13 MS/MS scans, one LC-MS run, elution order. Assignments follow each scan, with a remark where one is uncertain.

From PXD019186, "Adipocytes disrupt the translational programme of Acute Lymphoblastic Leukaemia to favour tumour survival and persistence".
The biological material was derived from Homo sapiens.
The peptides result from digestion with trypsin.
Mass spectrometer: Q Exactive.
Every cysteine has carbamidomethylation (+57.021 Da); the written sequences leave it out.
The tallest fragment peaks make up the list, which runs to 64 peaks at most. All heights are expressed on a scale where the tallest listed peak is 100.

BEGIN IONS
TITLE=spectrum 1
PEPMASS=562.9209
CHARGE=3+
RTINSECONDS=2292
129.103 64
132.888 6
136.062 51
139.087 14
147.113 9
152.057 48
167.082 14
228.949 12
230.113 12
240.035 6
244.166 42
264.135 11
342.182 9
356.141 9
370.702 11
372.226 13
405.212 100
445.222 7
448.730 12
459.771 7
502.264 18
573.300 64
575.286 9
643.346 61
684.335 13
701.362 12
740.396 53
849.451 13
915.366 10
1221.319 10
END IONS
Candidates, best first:
1. KTES[+79.9663]FQNAQAGSNPK [more likely than not]
2. KT[+79.9663]ESFQNAQAGSNPK [less likely]
Localization is not certain.
Peaks accounted for, taking the likeliest candidate: 147.113 is y1 | 244.166 is y2 | 502.264 is y5 | 573.300 is y6 | 701.362 is y7 | 915.366 is b7 | 129.103 is y1-H2O | 684.335 is y7-NH3 | 342.182 is y7-H2O++ | 575.286 is b5-H3PO4

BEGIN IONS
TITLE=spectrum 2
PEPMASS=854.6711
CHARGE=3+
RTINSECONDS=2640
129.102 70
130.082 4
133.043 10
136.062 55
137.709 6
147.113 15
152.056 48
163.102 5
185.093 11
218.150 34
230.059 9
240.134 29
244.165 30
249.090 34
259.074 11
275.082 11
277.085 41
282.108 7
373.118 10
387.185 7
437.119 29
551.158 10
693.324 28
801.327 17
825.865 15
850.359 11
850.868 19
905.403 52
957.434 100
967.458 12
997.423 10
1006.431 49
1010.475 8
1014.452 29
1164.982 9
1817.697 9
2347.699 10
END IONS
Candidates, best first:
1. M[+15.9949]ECNPSQVNGSRNS[+79.9663]PDECSVAK [more likely than not]
2. M[+15.9949]ECNPSQVNGS[+79.9663]RNSPDECSVAK [less likely]
Localization is not certain.
Peaks accounted for, taking the likeliest candidate: 147.113 is y1 | 218.150 is y2 | 693.324 is y6 | 905.403 is y8 | 850.359 is y15++ | 1006.431 is y18++ | 277.085 is b2 | 437.119 is b3 | 551.158 is b4 | 129.102 is y1-H2O | 957.434 is y18-H3PO4++ | 997.423 is y18-H2O++ | 259.074 is b2-H2O | 373.118 is b3-CH4SO | 249.090 is a2 | 185.093 is internal-PS | 275.082 is internal-CN | 133.043 is imm(C(cam)) | 850.868 is y15++ M+1

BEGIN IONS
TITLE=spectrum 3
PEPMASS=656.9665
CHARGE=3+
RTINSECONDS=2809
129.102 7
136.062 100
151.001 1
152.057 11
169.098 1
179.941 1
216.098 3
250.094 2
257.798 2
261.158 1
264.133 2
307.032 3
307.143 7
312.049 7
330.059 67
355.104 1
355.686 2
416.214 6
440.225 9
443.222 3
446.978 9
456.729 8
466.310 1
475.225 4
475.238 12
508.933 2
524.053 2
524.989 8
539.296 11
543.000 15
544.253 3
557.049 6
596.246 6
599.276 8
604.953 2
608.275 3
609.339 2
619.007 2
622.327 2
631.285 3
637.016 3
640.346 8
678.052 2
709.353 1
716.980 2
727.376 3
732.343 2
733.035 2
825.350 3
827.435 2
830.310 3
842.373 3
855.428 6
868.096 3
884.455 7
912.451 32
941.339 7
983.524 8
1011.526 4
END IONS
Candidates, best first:
1. RGPEVTSQGVQTSS[+79.9663]PACK [highly likely]
2. RGPEVTSQGVQTS[+79.9663]SPACK [less likely]
Localization is not certain.
Peaks accounted for, taking the likeliest candidate: 307.143 is y2 | 475.238 is y4 | 830.310 is y7 | 440.225 is b4 | 539.296 is b5 | 640.346 is b6 | 727.376 is b7 | 855.428 is b8 | 912.451 is b9 | 456.729 is b9++ | 1011.526 is b10 | 129.102 is y1-H2O | 544.253 is y5-H3PO4 | 631.285 is y6-H3PO4 | 732.343 is y7-H3PO4 | 941.339 is y8-NH3 | 622.327 is b6-H2O | 709.353 is b7-H2O | 827.435 is a8 | 884.455 is a9 | 983.524 is a10 | 416.214 is internal-VTSQ

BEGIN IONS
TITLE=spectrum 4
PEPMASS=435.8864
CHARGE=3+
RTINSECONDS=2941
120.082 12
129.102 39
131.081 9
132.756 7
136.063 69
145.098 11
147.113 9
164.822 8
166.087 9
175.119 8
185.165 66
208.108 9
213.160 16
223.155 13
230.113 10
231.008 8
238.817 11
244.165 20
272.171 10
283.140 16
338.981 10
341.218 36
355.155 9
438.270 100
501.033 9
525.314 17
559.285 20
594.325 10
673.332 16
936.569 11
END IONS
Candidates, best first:
1. LVGATATSS[+79.9663]PPPK [about even]
2. LVGATATS[+79.9663]SPPPK [less likely]
3. LVGATAT[+79.9663]SSPPPK [less likely]
4. LVGAT[+79.9663]ATSSPPPK [less likely]
Localization is not certain.
Peaks accounted for, taking the likeliest candidate: 147.113 is y1 | 244.165 is y2 | 438.270 is y4 | 213.160 is b2 | 341.218 is b4 | 129.102 is y1-H2O | 594.325 is y6-H3PO4 | 185.165 is a2 | 230.113 is internal-GAT

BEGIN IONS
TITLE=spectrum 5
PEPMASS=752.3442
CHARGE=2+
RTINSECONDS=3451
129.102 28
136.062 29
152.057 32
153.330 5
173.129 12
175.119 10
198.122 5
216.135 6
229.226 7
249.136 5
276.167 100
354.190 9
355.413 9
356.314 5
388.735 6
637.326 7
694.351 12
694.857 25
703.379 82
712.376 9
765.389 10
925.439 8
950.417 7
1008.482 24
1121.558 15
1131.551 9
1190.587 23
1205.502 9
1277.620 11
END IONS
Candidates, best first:
1. KSS[+79.9663]INEQFVDTR [highly likely]
2. KS[+79.9663]SINEQFVDTR [less likely]
Localization is not certain.
Peaks accounted for, taking the likeliest candidate: 175.119 is y1 | 276.167 is y2 | 637.326 is y5 | 765.389 is y6 | 1008.482 is y8 | 1121.558 is y9 | 216.135 is b2 | 1190.587 is y10-H3PO4 | 1277.620 is y11-H3PO4 | 198.122 is b2-H2O

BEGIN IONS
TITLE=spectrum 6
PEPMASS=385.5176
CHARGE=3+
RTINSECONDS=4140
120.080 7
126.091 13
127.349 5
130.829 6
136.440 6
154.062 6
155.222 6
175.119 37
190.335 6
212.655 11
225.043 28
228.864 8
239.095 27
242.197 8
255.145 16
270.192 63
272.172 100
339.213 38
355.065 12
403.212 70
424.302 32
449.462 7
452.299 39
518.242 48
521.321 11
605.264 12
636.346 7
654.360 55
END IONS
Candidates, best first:
1. RIS[+79.9663]LSDMPR [highly likely]
Peaks accounted for: 175.119 is y1 | 272.172 is y2 | 403.212 is y3 | 518.242 is y4 | 605.264 is y5 | 270.192 is b2 | 255.145 is y2-NH3 | 339.213 is b3-H3PO4 | 452.299 is b4-H3PO4 | 654.360 is b6-H3PO4 | 242.197 is a2

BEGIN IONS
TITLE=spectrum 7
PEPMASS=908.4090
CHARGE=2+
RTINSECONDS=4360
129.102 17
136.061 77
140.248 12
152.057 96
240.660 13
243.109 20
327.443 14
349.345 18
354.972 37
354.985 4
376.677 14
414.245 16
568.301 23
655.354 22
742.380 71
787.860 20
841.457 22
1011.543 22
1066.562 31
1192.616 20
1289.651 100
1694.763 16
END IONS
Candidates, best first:
1. AGNWPGS[+79.9663]PQVSGPSPAAR [almost certain]
Peaks accounted for: 414.245 is y4 | 655.354 is y7 | 742.380 is y8 | 841.457 is y9 | 1066.562 is y11 | 243.109 is b3 | 568.301 is y12-H3PO4++ | 1192.616 is y13-H3PO4 | 1289.651 is y14-H3PO4

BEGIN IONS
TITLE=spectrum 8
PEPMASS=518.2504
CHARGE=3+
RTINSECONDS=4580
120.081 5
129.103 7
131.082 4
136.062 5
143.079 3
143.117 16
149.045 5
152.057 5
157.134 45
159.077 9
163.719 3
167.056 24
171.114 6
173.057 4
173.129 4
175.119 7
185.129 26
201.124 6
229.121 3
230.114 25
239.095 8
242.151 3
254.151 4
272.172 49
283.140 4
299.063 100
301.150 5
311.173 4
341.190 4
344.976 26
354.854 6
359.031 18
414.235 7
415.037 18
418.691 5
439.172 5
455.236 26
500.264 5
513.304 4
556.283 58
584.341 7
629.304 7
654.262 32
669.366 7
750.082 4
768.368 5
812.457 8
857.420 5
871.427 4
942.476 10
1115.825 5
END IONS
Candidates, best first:
1. ALSAAVADSLTNS[+79.9663]PR [almost certain]
Peaks accounted for: 175.119 is y1 | 272.172 is y2 | 439.172 is y3 | 654.262 is y5 | 185.129 is b2 | 414.235 is b5 | 513.304 is b6 | 584.341 is b7 | 341.190 is y3-H3PO4 | 455.236 is y4-H3PO4 | 556.283 is y5-H3PO4 | 669.366 is y6-H3PO4 | 418.691 is y7-H2O++ | 871.427 is y8-H3PO4 | 254.151 is b3-H2O | 157.134 is a2 | 131.082 is internal-SA-CO | 143.117 is internal-AV-CO | 159.077 is internal-SA | 171.114 is internal-AV | 173.129 is internal-LS-CO | 201.124 is internal-LS | 230.114 is internal-SAA | 242.151 is internal-AAV

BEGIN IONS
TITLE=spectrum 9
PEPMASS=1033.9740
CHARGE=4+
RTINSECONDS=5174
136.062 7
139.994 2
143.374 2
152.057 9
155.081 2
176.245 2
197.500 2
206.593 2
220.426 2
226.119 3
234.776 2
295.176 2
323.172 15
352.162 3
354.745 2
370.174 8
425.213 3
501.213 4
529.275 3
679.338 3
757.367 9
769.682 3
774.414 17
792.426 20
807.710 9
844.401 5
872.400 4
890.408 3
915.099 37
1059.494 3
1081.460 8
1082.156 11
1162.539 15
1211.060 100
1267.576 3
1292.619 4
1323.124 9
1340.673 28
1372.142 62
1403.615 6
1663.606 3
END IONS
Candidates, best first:
1. SGPIS[+79.9663]PASIPGSQMPPQPPGSQSESSSHPALSQSPMPQER [more likely than not]
2. S[+79.9663]GPISPASIPGSQMPPQPPGSQSESSSHPALSQSPMPQER [less likely]
3. SGPISPAS[+79.9663]IPGSQMPPQPPGSQSESSSHPALSQSPMPQER [less likely]
Localization is not certain.
Peaks accounted for, taking the likeliest candidate: 529.275 is y4 | 757.367 is y6 | 844.401 is y7 | 1059.494 is y9 | 1340.673 is y12 | 1162.539 is y22++ | 1211.060 is y23++ | 807.710 is y23+++ | 1372.142 is y26++ | 915.099 is y26+++ | 890.408 is b9 | 679.338 is b8-H3PO4 | 792.426 is b9-H3PO4 | 872.400 is b9-H2O | 1292.619 is b14-H3PO4 | 155.081 is internal-GP | 226.119 is internal-PQ | 323.172 is internal-PPQ | 370.174 is internal-PGSQ | 501.213 is internal-PGSQM

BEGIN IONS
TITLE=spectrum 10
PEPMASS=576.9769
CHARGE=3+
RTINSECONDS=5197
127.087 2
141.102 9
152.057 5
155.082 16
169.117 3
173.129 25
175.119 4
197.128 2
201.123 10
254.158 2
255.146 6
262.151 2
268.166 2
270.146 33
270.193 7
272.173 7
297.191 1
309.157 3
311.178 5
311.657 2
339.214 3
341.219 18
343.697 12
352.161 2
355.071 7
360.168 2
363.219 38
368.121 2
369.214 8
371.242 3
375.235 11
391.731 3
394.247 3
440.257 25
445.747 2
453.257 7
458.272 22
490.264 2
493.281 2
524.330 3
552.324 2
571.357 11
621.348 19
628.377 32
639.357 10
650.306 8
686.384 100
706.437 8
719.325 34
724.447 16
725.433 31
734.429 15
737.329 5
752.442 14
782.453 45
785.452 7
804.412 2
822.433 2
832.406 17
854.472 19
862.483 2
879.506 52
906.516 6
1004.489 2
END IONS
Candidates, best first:
1. RLS[+79.9663]NVSLPGPGLSVPR [highly likely]
Peaks accounted for: 175.119 is y1 | 272.173 is y2 | 371.242 is y3 | 458.272 is y4 | 571.357 is y5 | 628.377 is y6 | 725.433 is y7 | 363.219 is y7++ | 782.453 is y8 | 391.731 is y8++ | 879.506 is y9 | 440.257 is y9++ | 270.193 is b2 | 650.306 is b5 | 737.329 is b6 | 1004.489 is b9 | 255.146 is y2-NH3 | 862.483 is y9-NH3 | 127.087 is b2-NH3++ | 339.214 is b3-H3PO4 | 453.257 is b4-H3PO4 | 552.324 is b5-H3PO4 | 639.357 is b6-H3PO4 | 719.325 is b6-H2O | 360.168 is b6-H2O++ | 752.442 is b7-H3PO4 | 832.406 is b7-H2O | 906.516 is b9-H3PO4 | 155.082 is internal-PG | 173.129 is internal-SL-CO | 197.128 is internal-VP | 201.123 is internal-SL | 268.166 is internal-LPG | 309.157 is internal-PGPG

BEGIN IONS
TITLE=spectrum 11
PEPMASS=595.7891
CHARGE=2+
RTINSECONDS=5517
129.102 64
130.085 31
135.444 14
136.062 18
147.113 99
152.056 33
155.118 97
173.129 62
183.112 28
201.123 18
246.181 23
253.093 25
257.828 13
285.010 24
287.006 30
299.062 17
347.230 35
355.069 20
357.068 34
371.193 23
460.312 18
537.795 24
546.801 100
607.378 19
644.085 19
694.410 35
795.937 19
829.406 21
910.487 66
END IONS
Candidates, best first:
1. S[+79.9663]ISESFLTVK [highly likely]
Peaks accounted for: 147.113 is y1 | 246.181 is y2 | 347.230 is y3 | 460.312 is y4 | 607.378 is y5 | 694.410 is y6 | 910.487 is y8 | 129.102 is y1-H2O | 130.085 is y1-NH3 | 183.112 is b2-H3PO4 | 253.093 is a2 | 546.801 is prec-H3PO4++ | 173.129 is internal-IS-CO | 201.123 is internal-IS

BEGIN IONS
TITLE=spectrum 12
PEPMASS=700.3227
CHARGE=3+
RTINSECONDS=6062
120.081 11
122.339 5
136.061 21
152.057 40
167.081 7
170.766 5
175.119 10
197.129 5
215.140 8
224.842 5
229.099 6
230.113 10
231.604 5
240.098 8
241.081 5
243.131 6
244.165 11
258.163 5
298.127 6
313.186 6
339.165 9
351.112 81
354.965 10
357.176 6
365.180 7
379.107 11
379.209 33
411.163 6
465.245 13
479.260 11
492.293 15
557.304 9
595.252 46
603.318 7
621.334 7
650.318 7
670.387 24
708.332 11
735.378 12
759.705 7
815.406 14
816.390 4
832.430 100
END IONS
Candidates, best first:
1. ELNFVTDSVEQELPSS[+79.9663]PK [highly likely]
Peaks accounted for: 244.165 is y2 | 411.163 is y3 | 595.252 is y5 | 298.127 is y5++ | 708.332 is y6 | 243.131 is b2 | 357.176 is b3 | 603.318 is b5 | 313.186 is y3-H3PO4 | 339.165 is b3-H2O | 215.140 is a2 | 120.081 is imm(F)

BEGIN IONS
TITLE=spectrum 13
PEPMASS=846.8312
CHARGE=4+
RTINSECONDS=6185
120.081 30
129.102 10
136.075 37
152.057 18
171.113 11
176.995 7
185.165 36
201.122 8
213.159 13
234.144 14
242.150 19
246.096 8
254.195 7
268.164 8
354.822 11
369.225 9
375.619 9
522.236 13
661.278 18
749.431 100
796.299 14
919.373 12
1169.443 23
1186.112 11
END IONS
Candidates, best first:
1. VLQAMGYPTGFDADIECMS[+79.9663]SDEKS[+79.9663]DNESK [less likely]
2. VLQAMGYPTGFDADIECMSS[+79.9663]DEKS[+79.9663]DNESK [less likely]
3. VLQAMGYPT[+79.9663]GFDADIECMSSDEKS[+79.9663]DNESK [less likely]
4. VLQAMGY[+79.9663]PTGFDADIECMSSDEKS[+79.9663]DNESK [less likely]
Localization is not certain.
Peaks accounted for, taking the likeliest candidate: 234.144 is y2 | 213.159 is b2 | 129.102 is y1-H2O | 661.278 is y6-H3PO4 | 185.165 is a2 | 120.081 is imm(F) | 136.075 is imm(Y)